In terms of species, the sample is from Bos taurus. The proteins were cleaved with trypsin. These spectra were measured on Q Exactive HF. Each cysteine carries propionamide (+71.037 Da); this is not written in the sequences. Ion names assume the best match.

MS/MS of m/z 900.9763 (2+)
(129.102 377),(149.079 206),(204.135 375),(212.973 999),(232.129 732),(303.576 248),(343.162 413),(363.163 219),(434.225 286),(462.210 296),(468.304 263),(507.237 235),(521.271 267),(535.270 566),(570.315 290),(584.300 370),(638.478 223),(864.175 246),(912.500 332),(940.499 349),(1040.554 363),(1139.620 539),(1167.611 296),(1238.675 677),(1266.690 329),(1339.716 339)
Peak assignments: -
Rank 1: no peptide assigned
Precursor neutral mass: 1799.938 Da